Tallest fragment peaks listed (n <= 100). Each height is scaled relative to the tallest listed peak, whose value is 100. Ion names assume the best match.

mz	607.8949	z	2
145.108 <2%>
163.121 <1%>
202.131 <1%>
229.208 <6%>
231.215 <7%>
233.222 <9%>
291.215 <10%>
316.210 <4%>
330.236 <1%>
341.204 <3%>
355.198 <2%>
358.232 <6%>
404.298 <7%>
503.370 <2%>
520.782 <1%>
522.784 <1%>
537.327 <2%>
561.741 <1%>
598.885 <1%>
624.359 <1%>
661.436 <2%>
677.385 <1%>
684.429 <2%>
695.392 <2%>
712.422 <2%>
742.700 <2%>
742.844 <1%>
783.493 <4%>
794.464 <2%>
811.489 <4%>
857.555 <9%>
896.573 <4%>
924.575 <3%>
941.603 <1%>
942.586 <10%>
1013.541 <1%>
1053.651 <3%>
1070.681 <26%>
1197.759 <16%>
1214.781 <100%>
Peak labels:
- y1 +K[iTRAQ4plex], 291.215
- y2 +L, 404.298
- y3 +V, 503.370
- y5 +SA, 661.436
- y7 +PV, 857.555
- b1 +[iTRAQ4plex]-G, 202.131
- b2 +R, 358.232
- b6, 712.422
- b7 +V, 811.489
- b8 +L, 924.575
- b2-NH3, 341.204
- b4-NH3, 537.327
- b5-NH3, 624.359
- b6-NH3, 695.392
- b7-NH3, 794.464
- a2, 330.236
- a6, 684.429
- a7, 783.493
- a8, 896.573
- parent-H2O²⁺, 598.885
- parent, 1214.781
- internal PVSA, 355.198
- intact tag, 145.108
Leading candidate: [iTRAQ4plex]-GRPVSAVLK[iTRAQ4plex]
Conf.: very strong, 99%
Mods: an iTRAQ 4-plex tag on the N-terminus and an iTRAQ 4-plex tag on K9
Monoisotopic mass: 1213.7750 Da
Precursor error: +0.2 ppm
Share of listed intensity explained: 65%
Taxon: Neisseria gonorrhoeae
Order not fixed by the main ion series: P3-V4, S5-A6

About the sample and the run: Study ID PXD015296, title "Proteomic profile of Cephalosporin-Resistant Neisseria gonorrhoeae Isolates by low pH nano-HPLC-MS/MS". The material is from Neisseria gonorrhoeae. Experimental condition: material: cells; medium: GC agar; time: 20 h growth; extract: whole-cell lysate, tryptic peptides; itraq channels: reference strain ATCC 49226 (114) and three cephalosporin-resistant clinical isolates (115, 116, 117). The protease used was trypsin. Instrument: Q Exactive.